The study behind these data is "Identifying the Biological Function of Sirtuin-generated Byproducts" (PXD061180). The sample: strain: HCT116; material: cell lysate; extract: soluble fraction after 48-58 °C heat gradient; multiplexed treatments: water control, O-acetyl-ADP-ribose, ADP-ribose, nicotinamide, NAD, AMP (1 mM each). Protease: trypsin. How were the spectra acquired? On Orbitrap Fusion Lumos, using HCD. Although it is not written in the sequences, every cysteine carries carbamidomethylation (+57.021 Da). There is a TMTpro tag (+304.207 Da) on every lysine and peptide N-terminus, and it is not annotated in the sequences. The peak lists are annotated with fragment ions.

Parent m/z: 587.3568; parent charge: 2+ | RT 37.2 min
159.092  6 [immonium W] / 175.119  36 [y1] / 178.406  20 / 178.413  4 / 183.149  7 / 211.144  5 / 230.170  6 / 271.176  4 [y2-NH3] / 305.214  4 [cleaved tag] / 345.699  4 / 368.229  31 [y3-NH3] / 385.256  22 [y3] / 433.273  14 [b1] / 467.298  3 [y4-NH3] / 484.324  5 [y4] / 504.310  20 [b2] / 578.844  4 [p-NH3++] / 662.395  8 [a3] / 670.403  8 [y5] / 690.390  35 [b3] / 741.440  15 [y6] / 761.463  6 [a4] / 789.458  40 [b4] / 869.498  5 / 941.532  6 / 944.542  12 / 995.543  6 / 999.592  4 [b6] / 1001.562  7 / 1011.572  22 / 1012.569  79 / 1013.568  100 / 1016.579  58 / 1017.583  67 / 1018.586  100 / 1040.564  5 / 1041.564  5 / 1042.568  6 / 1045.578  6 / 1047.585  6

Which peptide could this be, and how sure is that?
QAWVPLR
Estimated confidence: 99%

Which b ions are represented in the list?
b1, b2, b3, b4 and b6.

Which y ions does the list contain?
y1, y3, y4, y5 and y6.